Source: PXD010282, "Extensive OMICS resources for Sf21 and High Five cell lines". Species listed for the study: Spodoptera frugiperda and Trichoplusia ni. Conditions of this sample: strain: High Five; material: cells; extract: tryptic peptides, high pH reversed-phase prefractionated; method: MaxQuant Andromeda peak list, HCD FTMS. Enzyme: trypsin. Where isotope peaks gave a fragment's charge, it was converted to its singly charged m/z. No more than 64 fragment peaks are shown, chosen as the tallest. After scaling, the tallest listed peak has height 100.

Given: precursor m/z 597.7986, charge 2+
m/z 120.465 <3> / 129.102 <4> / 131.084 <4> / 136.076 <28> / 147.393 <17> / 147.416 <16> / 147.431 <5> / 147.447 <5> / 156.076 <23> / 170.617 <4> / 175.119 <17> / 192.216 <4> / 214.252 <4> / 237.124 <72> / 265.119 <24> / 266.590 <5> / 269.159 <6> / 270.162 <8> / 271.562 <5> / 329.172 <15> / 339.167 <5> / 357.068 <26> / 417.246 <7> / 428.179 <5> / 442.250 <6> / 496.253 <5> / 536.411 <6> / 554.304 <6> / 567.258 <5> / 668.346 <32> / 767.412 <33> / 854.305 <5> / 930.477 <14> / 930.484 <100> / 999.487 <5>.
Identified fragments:
m/z 237.124: a2
m/z 767.412: y6
m/z 668.346: y5
m/z 136.076: imm. Y
m/z 265.119: b2
m/z 175.119: y1
m/z 930.477: y7
m/z 417.246: y3
m/z 554.304: y4
m/z 428.179: b3
Putative IDs:
* TYYVNHIER [99%]
Calculated monoisotopic mass: 1193.5829 Da
Error: -0.2 ppm
Bonds covered: 6 of 8
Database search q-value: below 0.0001